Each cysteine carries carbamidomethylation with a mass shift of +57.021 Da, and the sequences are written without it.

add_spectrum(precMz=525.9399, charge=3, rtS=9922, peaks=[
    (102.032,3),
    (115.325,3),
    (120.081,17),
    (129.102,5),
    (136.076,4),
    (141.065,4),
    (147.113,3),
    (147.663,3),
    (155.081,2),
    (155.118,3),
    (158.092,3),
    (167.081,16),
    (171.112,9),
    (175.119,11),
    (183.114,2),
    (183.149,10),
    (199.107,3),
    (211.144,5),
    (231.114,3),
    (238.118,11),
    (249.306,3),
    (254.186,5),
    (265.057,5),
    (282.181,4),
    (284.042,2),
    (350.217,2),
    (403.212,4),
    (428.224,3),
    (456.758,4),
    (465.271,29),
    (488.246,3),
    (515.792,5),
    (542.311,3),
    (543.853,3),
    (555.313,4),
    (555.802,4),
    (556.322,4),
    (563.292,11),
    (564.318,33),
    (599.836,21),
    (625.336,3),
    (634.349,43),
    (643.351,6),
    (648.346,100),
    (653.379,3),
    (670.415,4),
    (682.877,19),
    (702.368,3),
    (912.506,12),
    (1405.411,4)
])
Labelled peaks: [(120.08, "imm. F"), (155.08, "int(PG)"), (158.09, "y1-NH3"), (171.11, "int(PT-CO)"), (175.12, "y1"), (183.15, "a2"), (199.11, "int(PT)"), (211.14, "b2"), (265.06, "int(PS(+79.97))"), (456.76, "y8-NH3²⁺"), (465.27, "y8²⁺"), (488.25, "y13³⁺"), (515.79, "y9²⁺"), (555.31, "y10-H2O²⁺"), (555.80, "y10-NH3²⁺"), (563.29, "y5"), (564.32, "y10²⁺"), (599.84, "y11²⁺"), (634.35, "y12-H3PO4²⁺"), (682.88, "y13-H3PO4²⁺"), (702.37, "y6-NH3"), (912.51, "y8-NH3")]
Call: LPS(+79.97)APTPLRPGFSR (high)
Chemical formula: C68H111N20O21P
Calculated mass: 1574.7970 Da
Mass error: +0.5 ppm
Intensity explained: 55%
Backbone bonds with an ion: 8 of 13
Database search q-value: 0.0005
Source protein: Caskin-2 (CASKIN2, Q8WXE0)
Species: Homo sapiens
Neutral mass: 1574.798 Da

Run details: The sample comes from Homo sapiens. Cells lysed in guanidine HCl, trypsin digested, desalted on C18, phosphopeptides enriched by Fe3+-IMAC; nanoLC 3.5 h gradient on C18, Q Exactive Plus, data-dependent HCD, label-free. Experimental condition: health: multiple myeloma; strain: MM.1S; extract: phosphopeptide enrichment (Fe3+-IMAC). Digestion enzyme: trypsin. Setup: Q Exactive Plus, HCD.